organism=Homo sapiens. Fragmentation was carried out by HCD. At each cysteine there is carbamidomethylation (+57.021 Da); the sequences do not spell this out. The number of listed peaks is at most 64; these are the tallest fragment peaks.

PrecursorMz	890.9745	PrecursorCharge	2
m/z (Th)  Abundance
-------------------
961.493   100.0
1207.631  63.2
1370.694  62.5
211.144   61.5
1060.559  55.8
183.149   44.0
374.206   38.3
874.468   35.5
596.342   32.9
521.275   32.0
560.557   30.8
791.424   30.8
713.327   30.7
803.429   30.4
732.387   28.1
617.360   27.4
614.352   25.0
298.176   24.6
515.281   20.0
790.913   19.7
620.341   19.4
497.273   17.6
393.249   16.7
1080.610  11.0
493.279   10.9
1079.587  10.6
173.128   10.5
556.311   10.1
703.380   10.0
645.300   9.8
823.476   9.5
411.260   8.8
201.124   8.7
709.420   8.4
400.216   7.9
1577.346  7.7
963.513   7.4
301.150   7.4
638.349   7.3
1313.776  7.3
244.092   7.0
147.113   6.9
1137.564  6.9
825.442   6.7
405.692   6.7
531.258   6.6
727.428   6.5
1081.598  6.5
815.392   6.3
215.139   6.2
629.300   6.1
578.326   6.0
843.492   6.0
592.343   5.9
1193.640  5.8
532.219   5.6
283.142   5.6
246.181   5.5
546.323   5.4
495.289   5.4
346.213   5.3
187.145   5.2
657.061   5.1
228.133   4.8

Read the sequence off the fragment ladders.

For precursor m/z 890.9745 and charge 2+: neutral mass 1779.934 Da.

From the C-terminus, the y series, with water plus one proton (19.018) as its origin:
y1 147.113: +128.095 = K
y2 246.181: +99.068 = V
y 617.360: +371.179 = a gap, not read here
y 732.387: +115.027 = D
y 803.429: +71.042 = A
y 874.468: +71.039 = A
y 961.493: +87.025 = S
y 1060.559: +99.066 = V
y 1207.631: +147.072 = F
y 1370.694: +163.063 = Y
Difference between MH+ and the last y ion: 410.25 = a gap, not read here

From a start of one proton (1.007), the b ions read from the N-terminal end:
b2 201.124: +200.117 = perhaps L/I + S, or T + V (order unknown)
b3 298.176: +97.052 = P
b4 411.260: +113.084 = L/I

These steps get as far as <gap 200.117>PLYFVSAAD<gap 371.179>VK, leaving the gaps open. I and L are not distinguished.

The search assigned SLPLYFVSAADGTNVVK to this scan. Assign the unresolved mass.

The gap of 200.117 is SL, calculated 200.116.
The gap of 371.179 is GTNV, calculated 371.180.
Calculated mass 1779.941 Da; observed 1779.934 Da.

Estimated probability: 99%
Annotation:
- y1, 147.113
- y2, 246.181
- y6, 617.360
- y7, 732.387
- y8, 803.429
- y9, 874.468
- y10, 961.493
- y11, 1060.559
- y12, 1207.631
- y13, 1370.694
- y15 2+, 790.913
- b2, 201.124
- b3, 298.176
- b4, 411.260
- b4-H2O, 393.249
- b5-H2O, 556.311
- b6-H2O, 703.380
- a2, 173.128
- int(LP-CO), 183.149
- int(LP), 211.144
- int(ADG), 244.092
- int(PLY), 374.206
- int(PLYF), 521.275
- int(PLYFV), 620.341